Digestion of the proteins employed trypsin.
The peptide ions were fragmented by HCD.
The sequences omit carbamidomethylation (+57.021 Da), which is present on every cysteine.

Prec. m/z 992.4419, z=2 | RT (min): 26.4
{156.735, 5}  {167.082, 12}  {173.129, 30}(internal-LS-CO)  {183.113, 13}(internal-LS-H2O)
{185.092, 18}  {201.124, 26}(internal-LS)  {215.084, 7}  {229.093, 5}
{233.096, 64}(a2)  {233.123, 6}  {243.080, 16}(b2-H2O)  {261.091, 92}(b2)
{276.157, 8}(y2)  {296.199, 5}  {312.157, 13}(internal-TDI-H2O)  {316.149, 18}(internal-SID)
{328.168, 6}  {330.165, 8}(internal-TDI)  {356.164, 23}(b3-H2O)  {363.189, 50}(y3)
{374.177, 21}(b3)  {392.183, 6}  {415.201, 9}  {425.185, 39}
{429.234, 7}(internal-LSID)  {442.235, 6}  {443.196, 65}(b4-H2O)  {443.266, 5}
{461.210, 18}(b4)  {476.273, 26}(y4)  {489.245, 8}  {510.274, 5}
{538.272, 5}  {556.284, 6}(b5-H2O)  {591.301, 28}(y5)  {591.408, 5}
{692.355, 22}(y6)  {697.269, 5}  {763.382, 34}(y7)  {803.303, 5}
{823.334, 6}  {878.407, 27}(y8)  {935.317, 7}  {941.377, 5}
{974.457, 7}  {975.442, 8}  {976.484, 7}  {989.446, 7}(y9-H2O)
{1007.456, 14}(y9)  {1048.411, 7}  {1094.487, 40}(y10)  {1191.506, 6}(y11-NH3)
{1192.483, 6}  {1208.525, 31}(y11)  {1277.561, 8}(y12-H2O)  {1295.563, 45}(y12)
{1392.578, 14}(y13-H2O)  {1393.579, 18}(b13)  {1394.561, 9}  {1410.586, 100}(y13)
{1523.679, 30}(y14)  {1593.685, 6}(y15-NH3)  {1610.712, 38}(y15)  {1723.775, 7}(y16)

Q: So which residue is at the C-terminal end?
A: The residue is lysine (K).

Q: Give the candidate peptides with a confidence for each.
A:
  EMLSIDSNSEDATDISEK (confidence 0.99)

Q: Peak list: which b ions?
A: b2, b3, b4 and b13.